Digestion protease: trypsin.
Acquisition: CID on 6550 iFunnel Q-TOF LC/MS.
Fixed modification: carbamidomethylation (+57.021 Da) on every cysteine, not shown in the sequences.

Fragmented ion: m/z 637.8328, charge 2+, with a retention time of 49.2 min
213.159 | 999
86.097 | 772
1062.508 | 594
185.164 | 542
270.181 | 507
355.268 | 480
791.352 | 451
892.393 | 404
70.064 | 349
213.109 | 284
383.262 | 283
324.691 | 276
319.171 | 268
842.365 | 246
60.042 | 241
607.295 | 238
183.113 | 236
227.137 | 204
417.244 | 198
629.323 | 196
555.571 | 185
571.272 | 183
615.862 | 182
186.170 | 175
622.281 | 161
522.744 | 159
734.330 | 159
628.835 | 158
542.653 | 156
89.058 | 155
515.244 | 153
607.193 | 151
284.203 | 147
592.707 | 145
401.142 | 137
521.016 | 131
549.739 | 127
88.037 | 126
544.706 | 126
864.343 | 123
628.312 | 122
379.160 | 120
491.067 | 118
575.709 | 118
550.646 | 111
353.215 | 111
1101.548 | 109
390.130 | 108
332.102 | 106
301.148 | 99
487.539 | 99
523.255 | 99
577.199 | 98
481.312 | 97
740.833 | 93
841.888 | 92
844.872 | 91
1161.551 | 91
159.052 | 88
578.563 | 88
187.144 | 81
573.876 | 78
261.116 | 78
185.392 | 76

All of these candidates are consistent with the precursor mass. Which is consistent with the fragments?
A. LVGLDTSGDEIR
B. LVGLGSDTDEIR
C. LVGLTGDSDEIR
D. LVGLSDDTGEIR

LVGLTGDSDEIR, candidate C. The matched b and y ions number 7 for A, 7 for B, 9 for C and 7 for D.

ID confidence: almost certain, 99%
Ion assignments: 213.159: b2, 86.097: imm(L/I), 1062.508: y10, 185.164: a2, 270.181: b3, 355.268: a4, 791.352: y7, 892.393: y8, 383.262: b4, 417.244: y3, 629.323: parent-NH3++, 186.170: a2 iso1, 522.744: y10-H2O++, 734.330: y6, 628.835: parent-H2O++, 515.244: y4-NH3, 1161.551: y11